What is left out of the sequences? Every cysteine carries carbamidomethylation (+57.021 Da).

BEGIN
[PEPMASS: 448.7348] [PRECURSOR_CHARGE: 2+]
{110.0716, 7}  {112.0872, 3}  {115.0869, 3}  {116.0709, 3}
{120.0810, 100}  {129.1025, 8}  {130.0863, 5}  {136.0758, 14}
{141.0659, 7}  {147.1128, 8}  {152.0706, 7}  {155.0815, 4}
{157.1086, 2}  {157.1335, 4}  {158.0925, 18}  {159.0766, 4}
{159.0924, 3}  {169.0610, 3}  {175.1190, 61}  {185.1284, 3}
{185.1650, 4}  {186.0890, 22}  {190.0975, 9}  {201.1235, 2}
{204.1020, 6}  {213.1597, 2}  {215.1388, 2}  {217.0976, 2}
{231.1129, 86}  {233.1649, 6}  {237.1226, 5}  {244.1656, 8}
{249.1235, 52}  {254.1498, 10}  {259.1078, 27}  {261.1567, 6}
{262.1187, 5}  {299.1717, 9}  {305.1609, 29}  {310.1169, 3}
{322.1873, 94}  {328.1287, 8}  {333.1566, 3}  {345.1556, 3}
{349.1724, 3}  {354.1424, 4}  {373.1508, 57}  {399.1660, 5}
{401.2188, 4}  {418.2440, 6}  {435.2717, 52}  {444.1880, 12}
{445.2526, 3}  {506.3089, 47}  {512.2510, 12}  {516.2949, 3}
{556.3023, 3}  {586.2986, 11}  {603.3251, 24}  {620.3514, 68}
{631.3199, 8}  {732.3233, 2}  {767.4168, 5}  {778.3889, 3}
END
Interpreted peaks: y1 = 175.1190; y2 = 322.1873; y3 = 435.2717; y4 = 506.3089; y5 = 620.3514; y6 = 767.4168; y1-H2O = 157.1086; y1-NH3 = 158.0925; y2-NH3 = 305.1609; y3-NH3 = 418.2440; y5-NH3 = 603.3251; b2-H2O = 259.1078; b3-H2O = 373.1508; b4-H2O = 444.1880; a2 = 249.1235; int. AI-CO = 157.1335; int. AI = 185.1284; int. NA = 186.0890; int. FN = 262.1187; int. NAI = 299.1717; int. FNA = 333.1566; imm(R-NH3) = 112.0872; imm(F) = 120.0810
Ranking:
1. EFNAIFR, 99%
Molecular formula: C42H61N11O11
Calculated monoisotopic mass: 895.4552 Da
Error: -0.2 ppm
Explained intensity: 70%
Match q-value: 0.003
Observed mass: 895.455 Da

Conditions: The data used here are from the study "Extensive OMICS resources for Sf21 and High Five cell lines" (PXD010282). Organisms in this study: Spodoptera frugiperda and Trichoplusia ni. Sample details: strain: Sf21; material: cells; extract: tryptic peptides, high pH reversed-phase prefractionated; method: MaxQuant Andromeda peak list, HCD FTMS. Protease for the digest: trypsin. Where isotope peaks gave a fragment's charge, it was converted to its singly charged m/z.